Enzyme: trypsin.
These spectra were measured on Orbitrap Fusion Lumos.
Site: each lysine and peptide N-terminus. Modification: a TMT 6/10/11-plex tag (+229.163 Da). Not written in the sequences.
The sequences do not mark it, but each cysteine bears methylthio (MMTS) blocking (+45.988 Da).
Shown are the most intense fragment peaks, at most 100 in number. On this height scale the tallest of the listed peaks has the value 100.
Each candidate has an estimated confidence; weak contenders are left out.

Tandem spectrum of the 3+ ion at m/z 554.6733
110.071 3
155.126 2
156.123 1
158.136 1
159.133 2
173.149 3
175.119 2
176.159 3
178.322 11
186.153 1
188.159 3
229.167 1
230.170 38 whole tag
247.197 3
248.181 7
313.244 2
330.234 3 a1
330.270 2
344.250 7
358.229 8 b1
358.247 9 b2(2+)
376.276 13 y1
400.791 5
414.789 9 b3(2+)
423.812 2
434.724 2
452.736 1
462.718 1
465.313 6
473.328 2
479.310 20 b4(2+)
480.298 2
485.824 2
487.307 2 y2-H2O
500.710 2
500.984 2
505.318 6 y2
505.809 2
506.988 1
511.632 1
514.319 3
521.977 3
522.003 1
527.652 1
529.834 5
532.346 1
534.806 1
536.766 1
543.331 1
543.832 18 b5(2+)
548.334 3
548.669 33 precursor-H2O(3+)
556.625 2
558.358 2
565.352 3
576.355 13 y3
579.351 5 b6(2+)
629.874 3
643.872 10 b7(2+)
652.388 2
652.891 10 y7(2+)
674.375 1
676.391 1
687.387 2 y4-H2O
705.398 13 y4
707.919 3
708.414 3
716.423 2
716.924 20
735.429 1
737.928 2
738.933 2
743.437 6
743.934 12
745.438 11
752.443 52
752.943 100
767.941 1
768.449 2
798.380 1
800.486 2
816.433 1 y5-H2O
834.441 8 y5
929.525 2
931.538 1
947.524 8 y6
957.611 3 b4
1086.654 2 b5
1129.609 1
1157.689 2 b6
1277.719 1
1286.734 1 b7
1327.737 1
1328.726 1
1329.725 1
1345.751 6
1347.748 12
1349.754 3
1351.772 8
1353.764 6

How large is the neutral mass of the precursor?
The calculation (m/z − 1.00728) × 3 returns 1660.998 Da.

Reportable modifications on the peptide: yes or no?
Nope.

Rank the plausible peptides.
* QKLEEAEK (confidence 99%)